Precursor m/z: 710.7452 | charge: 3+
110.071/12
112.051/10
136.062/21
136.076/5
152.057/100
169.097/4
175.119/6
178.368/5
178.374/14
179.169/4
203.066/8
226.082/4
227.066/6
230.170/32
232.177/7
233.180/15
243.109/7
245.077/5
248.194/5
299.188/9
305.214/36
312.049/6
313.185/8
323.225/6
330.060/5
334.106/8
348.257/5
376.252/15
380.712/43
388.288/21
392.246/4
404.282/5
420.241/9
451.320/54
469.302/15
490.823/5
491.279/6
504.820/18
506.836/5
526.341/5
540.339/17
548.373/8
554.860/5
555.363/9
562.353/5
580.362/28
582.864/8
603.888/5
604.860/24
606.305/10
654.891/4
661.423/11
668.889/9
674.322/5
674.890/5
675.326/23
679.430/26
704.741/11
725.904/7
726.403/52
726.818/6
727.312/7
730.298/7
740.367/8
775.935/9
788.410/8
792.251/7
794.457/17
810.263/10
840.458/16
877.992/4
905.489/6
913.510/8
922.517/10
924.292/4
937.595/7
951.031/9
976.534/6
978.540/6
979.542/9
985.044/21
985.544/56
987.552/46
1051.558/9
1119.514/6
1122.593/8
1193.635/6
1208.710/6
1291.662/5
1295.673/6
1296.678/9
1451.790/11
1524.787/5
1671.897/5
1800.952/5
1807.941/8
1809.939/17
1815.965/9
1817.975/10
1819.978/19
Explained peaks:
451.320: y1 +K(+304.21)
580.362: y2 +E
679.430: y3 +V
794.457: y4 +D
922.517: y5 +Q
1051.558: y6 +E
1122.593: y7 +A
1193.635: y8 +A
877.992: y10++ +K(+304.21)E
376.252: b1 +(+304.21)-A
937.595: b3 +K(+304.21)E
469.302: b3++
504.820: b4++ +A
540.339: b5++ +A
1208.710: b6 +E
604.860: b6++
668.889: b7++ +Q
1451.790: b8 +D
726.403: b8++
775.935: b9++ +V
840.458: b10++ +E
562.353: y2-H2O
661.423: y3-H2O
905.489: y5-NH3
348.257: a1
704.741: parent-H2O+++
305.214: tag ion
Top hit: (+304.21)-AK(+304.21)EAAEQDVEK(+304.21) (confidence 99%)
Mass error: -0.6 ppm
Share of listed intensity explained: 34%
Taxon: Mus musculus

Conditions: Organism of origin: Mus musculus. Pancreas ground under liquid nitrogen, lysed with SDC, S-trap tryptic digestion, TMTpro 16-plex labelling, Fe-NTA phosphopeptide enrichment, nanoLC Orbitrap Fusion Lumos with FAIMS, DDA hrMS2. Peptides were produced with trypsin as the protease. The measurements used Orbitrap Fusion Lumos as the mass spectrometer and HCD for fragmentation.